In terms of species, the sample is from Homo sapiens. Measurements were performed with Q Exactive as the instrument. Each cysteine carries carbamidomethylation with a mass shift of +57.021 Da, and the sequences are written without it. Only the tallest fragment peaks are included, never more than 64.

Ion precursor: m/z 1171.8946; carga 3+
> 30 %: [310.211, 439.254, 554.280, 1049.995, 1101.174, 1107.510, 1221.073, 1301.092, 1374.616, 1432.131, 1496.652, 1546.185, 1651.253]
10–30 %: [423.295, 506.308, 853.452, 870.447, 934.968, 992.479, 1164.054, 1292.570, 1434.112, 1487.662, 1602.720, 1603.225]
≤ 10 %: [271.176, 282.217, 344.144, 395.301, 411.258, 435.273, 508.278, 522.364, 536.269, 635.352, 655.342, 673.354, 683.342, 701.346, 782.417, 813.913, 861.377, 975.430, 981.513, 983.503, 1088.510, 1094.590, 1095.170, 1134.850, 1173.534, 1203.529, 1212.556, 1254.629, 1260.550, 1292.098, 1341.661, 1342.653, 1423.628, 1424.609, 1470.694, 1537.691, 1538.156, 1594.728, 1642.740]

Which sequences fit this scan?
LVPLVEDFCNLDDDELRESCLQAFEAFLR
Reliability: confident

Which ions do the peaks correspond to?
271.18	y2-NH3
282.22	a3
310.21	b3
344.14	int. VED
395.30	a4
423.30	b4
435.27	y3
439.25	int. PLVE
506.31	y4
522.36	b5
554.28	int. PLVED
635.35	y5
701.35	int. PLVEDF
782.42	y6
813.91	y13 2+
853.45	y7
870.45	y14 2+
934.97	y15 2+
981.51	y8
992.48	y16 2+
1050.00	y17 2+
1094.59	y9
1101.17	y27 3+
1107.51	y18 2+
1164.05	y19 2+
1212.56	y20-NH3 2+
1221.07	y20 2+
1254.63	y10
1292.57	y21-NH3 2+
1301.09	y21 2+
1341.66	y11
1342.65	y11 iso1
1374.62	y22 2+
1423.63	y23-NH3 2+
1432.13	y23 2+
1470.69	y12
1487.66	y24-H2O 2+
1496.65	y24 2+
1537.69	y25-NH3 2+
1546.19	y25 2+
1602.72	y26 2+
1603.23	y26 2+ iso1
1642.74	y27-NH3 2+
1651.25	y27 2+